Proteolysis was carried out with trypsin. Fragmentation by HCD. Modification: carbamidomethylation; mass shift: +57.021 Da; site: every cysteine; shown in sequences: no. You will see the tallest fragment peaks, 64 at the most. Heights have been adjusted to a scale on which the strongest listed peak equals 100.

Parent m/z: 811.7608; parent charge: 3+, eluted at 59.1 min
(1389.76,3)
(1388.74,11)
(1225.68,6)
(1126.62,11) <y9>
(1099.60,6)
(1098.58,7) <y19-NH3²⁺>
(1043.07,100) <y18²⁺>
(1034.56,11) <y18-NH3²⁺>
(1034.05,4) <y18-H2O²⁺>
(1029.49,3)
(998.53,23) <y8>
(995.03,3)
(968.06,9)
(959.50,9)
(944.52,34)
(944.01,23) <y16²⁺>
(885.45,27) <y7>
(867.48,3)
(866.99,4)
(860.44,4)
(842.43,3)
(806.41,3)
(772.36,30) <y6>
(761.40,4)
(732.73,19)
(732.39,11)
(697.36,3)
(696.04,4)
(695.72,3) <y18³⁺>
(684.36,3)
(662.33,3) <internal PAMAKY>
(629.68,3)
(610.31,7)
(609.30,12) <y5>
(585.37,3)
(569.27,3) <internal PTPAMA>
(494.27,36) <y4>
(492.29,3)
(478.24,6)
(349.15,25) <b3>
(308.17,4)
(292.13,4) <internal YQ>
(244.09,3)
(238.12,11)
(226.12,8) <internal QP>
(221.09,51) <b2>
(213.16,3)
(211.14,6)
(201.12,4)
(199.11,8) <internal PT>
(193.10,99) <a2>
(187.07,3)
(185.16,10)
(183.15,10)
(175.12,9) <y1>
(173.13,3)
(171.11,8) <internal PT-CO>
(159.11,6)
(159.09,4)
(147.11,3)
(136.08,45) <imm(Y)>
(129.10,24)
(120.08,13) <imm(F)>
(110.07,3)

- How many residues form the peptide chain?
  Peptide length = 21 residues.

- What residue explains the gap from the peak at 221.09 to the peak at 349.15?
  The spacing comes out at 128.06. That corresponds to glutamine (Q), residue mass 128.06.

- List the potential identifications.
  GYQPTPAMAKYVKILYDFTAR (confidence 99%)